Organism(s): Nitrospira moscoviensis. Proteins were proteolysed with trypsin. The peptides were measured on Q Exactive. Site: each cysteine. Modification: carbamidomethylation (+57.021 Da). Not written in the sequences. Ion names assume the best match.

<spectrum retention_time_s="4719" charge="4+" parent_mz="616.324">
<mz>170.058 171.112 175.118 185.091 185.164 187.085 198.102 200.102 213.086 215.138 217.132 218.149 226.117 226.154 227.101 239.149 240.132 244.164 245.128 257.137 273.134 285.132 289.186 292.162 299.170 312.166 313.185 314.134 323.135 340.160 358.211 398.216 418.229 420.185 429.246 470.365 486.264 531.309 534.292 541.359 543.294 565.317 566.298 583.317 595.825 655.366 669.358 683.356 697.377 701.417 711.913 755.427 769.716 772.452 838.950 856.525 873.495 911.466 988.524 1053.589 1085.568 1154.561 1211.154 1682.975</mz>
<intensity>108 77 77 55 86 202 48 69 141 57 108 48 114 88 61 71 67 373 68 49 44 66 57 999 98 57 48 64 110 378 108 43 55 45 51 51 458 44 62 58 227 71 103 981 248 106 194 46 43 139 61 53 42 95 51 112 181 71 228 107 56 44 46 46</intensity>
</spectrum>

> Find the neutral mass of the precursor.
2461.267 Da [(m/z − 1.00728) × 4].

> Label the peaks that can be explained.
y2+ +PK (244.164); y3+ +N (358.211); y4+ +A (429.246); y5+ +G (486.264); y6+ +P (583.317); y6++ (292.162); b2+ +VA (171.112); b3+ +Q (299.170); b10+ (1053.589); b11++ +H (595.825); b12++ +F (669.358); y2-H2O+ (226.154); internal-AQ (200.102); internal-PGA (226.117); internal-HF-CO (257.137); internal-HF (285.132); internal-PGAN (340.160); internal-HFI (398.216)

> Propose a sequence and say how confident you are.
VAQKLDELGVHFIEGGWPGANPK, 99%

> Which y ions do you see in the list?
y2, y3, y4, y5 and y6.